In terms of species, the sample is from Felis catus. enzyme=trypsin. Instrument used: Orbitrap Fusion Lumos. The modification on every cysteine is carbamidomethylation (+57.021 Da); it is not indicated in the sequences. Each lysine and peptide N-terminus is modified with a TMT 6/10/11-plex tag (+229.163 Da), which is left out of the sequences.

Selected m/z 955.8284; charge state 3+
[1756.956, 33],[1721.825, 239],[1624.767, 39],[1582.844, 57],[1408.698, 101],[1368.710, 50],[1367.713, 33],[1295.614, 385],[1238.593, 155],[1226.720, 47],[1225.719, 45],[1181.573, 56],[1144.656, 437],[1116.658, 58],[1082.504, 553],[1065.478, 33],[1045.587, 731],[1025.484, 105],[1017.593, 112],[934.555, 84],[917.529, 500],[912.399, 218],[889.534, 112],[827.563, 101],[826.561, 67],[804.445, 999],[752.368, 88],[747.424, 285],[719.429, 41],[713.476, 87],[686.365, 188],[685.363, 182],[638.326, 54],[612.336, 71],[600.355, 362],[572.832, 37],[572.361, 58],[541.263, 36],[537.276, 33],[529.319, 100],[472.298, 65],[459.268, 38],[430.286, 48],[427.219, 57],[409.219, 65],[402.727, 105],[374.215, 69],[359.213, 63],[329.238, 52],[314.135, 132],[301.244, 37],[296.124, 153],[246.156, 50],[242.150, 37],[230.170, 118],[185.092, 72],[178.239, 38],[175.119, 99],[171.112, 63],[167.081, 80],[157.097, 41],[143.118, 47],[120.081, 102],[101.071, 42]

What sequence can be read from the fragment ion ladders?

Taking the precursor at m/z 955.8284 with its charge of 3+, we get a neutral mass of 2864.463 Da.

y ladder (C-terminus first), start = water + proton (19.018):
y1 175.119: +156.101 = R
y2 246.156: +71.037 = A
y3 409.219: +163.063 = Y
y4 537.276: +128.057 = Q
y5 638.326: +101.050 = T
y6 752.368: +114.042 = N
y7 912.399: +160.031 = C(+57.02)
y8 1025.484: +113.085 = L/I
y9 1082.504: +57.020 = G
y10 1181.573: +99.069 = V
y11 1238.593: +57.020 = G
y12 1295.614: +57.021 = G
y13 1408.698: +113.084 = L/I
y15 1624.767: +216.069 = a gap that may be D + T, or E + S (this step gives no order)
y16 1721.825: +97.058 = P
Remaining mass between the last y ion and MH+: 1143.65 = a stretch of undetermined residues

b series (read from the N-terminus; start 1.007, a proton):
b1 359.213: +358.206 = E with the terminal +229.16
b2 472.298: +113.085 = L/I
b3 529.319: +57.021 = G
b4 600.355: +71.036 = A
b5 747.424: +147.069 = F
b6 804.445: +57.021 = G
b7 917.529: +113.084 = L/I
b8 1045.587: +128.058 = Q
b9 1144.656: +99.069 = V

Reading, N- to C-terminus: ELGAFGLQVP<gap 216.069>LGGVGLCNTQYAR (unresolved stretches are given as masses). Any L could be I.

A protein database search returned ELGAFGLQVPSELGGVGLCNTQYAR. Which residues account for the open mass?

Gap 216.069 -> SE (216.075)
The peptide's calculated mass is 2864.469 Da.

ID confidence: almost certain
Ions assigned:
* 175.119 = y1
* 246.156 = y2
* 409.219 = y3
* 537.276 = y4
* 638.326 = y5
* 752.368 = y6
* 912.399 = y7
* 1025.484 = y8
* 1082.504 = y9
* 1181.573 = y10
* 1238.593 = y11
* 1295.614 = y12
* 1408.698 = y13
* 1624.767 = y15
* 1721.825 = y16
* 359.213 = b1
* 472.298 = b2
* 529.319 = b3
* 600.355 = b4
* 747.424 = b5
* 804.445 = b6
* 917.529 = b7
* 1045.587 = b8
* 1144.656 = b9
* 1065.478 = y9-NH3
* 572.361 = a4
* 719.429 = a5
* 889.534 = a7
* 1017.593 = a8
* 1116.658 = a9
* 143.118 = int. LG-CO
* 157.097 = int. GV
* 167.081 = int. PS-H2O
* 171.112 = int. LG
* 185.092 = int. PS
* 242.150 = int. LQ
* 296.124 = int. PSE-H2O
* 314.135 = int. PSE
* 427.219 = int. PSEL
* 541.263 = int. PSELGG
* 101.071 = imm(Q)
* 120.081 = imm(F)
* 230.170 = intact tag